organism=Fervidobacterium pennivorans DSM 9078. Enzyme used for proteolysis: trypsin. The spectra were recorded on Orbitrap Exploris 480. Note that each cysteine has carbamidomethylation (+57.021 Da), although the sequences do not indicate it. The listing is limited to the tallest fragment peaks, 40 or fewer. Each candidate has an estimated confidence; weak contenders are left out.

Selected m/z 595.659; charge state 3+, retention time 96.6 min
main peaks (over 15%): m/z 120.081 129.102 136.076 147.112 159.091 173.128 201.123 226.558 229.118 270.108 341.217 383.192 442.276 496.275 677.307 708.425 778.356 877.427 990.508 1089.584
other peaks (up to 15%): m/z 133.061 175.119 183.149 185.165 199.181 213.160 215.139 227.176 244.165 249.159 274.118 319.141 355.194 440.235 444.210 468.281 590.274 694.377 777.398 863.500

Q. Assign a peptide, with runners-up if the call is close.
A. SIPGDLLVIVTSEQGEK, 0.98

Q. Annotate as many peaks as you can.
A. a2 (173.128), y7 (778.356), y1-H2O (129.102), int PGDLL (496.275), int PGD (270.108), y8 (877.427), b2 (201.123), int IPGD (383.192), y9 (990.508), y6 (677.307), y1 (147.112), y10 (1089.584), b4 (355.194), y4-NH3 (444.210), y5 (590.274)

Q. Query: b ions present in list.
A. b2 and b4.

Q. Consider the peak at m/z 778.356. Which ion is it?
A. mz=778.356; ion=y7; description=the last 7 residues (TSEQGEK), charge 1+